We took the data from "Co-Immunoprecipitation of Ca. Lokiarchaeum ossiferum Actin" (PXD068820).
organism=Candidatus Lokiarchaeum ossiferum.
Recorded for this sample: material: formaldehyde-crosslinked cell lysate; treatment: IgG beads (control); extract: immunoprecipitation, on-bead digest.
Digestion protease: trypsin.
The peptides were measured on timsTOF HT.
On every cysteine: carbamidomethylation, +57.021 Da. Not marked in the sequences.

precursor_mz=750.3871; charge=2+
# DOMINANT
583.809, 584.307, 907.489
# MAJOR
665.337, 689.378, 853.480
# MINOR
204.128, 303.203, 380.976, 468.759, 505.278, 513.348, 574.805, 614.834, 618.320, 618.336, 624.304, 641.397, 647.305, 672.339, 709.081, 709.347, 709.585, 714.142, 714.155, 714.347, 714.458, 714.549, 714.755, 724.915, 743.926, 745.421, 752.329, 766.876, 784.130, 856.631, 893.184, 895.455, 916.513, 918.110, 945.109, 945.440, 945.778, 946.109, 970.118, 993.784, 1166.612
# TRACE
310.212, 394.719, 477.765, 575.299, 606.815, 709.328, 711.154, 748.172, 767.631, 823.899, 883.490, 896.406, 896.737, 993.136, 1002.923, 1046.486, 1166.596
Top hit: GLYPDTPDGAPIVGK (prob. 99%)
Modifications: none
Formula: C68H106N16O22
Calculated monoisotopic mass: 1498.7668 Da
Precursor mass error: -4.7 ppm
Bonds covered: 7 of 14
Protein: D-amino acid dehydrogenase (NEF87_004804, A0ABY6HYB0)
Protein positions: 314-328
Taxon: Candidatus Lokiarchaeum
Observed mass: 1498.760 Da
Identified fragments: 303.203 y3 | 310.212 int. PIV | 468.759 y10-H2O^2+ | 477.765 y10^2+ | 513.348 y5 | 574.805 y12-H2O^2+ | 575.299 y12-NH3^2+ | 583.809 y12^2+ | 584.307 y12^2+ iso1 | 641.397 y7 | 647.305 b6 | 665.337 y13^2+ | 853.480 y9 | 1166.612 y12